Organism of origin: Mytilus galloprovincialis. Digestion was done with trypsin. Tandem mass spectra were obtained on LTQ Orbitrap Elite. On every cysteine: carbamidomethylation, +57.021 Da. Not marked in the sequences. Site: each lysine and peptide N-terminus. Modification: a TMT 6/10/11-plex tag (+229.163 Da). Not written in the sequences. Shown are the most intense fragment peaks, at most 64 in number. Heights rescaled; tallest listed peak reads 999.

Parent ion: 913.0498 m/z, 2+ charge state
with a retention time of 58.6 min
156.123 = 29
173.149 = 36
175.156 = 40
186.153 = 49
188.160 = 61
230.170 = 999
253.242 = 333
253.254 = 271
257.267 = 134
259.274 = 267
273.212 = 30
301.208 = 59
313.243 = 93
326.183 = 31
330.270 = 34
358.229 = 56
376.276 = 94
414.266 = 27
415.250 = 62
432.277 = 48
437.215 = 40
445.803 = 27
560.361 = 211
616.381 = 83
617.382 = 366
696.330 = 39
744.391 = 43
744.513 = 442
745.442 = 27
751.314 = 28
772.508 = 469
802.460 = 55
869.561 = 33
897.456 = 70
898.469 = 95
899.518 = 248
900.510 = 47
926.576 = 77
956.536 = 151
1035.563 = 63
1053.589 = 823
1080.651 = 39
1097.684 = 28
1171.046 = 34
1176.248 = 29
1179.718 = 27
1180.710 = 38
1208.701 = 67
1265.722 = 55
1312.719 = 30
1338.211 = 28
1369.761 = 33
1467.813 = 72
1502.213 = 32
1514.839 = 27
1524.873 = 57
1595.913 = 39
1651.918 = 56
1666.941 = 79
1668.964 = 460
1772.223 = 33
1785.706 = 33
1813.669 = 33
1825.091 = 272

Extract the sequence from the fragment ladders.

The precursor at m/z 913.0498, charge 2+, has a neutral mass of 1824.085 Da.

The y-ion series, read from the C-terminus, with a start of 19.018 (water plus a proton):
y1 376.276: +357.258 = K(+229.16)
y3 560.361: +184.085 = tentatively P + S, order unknown
y4 617.382: +57.021 = G
y5 745.442: +128.060 = Q
y6 802.460: +57.018 = G
y7 899.518: +97.058 = P
y8 956.536: +57.018 = G
y9 1053.589: +97.053 = P
MH+ - last y ion: 771.50 = a stretch of undetermined residues

b ladder (N-terminus first), start = proton (1.007):
b1 301.208: +300.201 = A with the terminal +229.16
b2 358.229: +57.021 = G
b3 415.250: +57.021 = G
b4 772.508: +357.258 = K(+229.16)
b5 869.561: +97.053 = P
b6 926.576: +57.015 = G
b8 1080.651: +154.075 = tentatively G + P, order unknown

Partial sequence: AGGKPGPGQG(184.085 Da)K.

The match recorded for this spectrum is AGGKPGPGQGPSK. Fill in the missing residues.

184.085 = PS (calculated 184.085)
Total: 1824.083 Da calculated, 1824.085 Da from the precursor.

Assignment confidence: confident, 99%
Ion assignments: 230.170 [tag ion]; 273.212 [a1]; 301.208 [b1]; 358.229 [b2]; 376.276 [y1]; 415.250 [b3]; 437.215 [internal-PGPGQ]; 560.361 [y3]; 617.382 [y4]; 744.513 [a4]; 745.442 [y5]; 772.508 [b4]; 802.460 [y6]; 869.561 [b5]; 899.518 [y7]; 926.576 [b6]; 956.536 [y8]; 1053.589 [y9]; 1080.651 [b8]; 1825.091 [prec]